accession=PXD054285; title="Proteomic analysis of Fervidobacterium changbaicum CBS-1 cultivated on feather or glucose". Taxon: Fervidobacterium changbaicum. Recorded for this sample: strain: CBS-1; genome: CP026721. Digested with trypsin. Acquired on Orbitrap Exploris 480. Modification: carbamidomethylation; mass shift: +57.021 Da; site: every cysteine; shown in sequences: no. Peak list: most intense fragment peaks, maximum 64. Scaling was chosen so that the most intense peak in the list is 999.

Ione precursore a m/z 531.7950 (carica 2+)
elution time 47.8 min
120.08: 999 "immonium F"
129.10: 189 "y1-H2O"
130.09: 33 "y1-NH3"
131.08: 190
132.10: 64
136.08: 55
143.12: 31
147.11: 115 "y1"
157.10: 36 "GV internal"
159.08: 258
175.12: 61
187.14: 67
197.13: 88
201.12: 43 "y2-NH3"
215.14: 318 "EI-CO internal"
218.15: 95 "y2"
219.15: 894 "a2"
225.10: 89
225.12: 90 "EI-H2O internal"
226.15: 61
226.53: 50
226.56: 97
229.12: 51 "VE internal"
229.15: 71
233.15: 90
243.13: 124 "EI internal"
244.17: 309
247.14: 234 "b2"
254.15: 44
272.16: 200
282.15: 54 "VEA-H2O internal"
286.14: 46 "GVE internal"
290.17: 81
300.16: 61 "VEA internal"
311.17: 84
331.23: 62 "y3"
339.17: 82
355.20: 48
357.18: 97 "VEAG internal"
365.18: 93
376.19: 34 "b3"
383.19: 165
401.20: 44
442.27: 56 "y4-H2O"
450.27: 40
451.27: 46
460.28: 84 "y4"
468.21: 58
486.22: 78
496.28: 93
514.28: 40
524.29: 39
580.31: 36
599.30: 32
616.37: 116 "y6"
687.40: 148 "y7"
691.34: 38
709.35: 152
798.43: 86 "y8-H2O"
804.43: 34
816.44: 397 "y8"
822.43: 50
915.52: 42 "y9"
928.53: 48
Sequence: FVEAGVEIAK (prob. 0.99)
Modifications: none | Precursor error: -0.2 ppm | Matched intensity: 58% | Bond coverage: 8 of 9 | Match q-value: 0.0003 | From protein: DUF3798 domain-containing protein (CBS1_05965, A0ABX5QSL4) | Stretches of unproven order: G5-V6